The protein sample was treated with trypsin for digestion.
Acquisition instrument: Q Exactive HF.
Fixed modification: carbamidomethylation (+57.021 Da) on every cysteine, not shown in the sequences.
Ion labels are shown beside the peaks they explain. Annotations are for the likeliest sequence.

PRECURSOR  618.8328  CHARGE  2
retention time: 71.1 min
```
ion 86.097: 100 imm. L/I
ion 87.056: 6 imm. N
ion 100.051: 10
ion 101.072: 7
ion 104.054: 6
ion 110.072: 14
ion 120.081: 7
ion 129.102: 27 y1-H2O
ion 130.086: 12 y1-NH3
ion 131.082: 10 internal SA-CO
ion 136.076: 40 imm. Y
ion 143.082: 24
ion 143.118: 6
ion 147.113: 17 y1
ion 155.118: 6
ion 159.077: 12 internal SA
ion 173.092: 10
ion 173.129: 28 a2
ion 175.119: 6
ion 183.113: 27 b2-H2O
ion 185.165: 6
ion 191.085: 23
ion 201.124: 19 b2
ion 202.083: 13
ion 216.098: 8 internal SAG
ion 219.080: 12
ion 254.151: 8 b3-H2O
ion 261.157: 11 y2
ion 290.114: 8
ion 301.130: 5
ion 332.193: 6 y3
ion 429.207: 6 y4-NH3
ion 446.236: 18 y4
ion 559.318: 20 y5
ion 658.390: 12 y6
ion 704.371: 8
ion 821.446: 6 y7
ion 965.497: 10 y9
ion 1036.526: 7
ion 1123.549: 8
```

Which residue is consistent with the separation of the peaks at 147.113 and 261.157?
For a gap of 114.044, the match is asparagine (N), with residue mass 114.043.

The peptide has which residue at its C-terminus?
That is lysine (K).

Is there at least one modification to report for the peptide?
No, none to report.

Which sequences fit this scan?
LSAGSYVLNANK
Match confidence: secure
Alternatives: -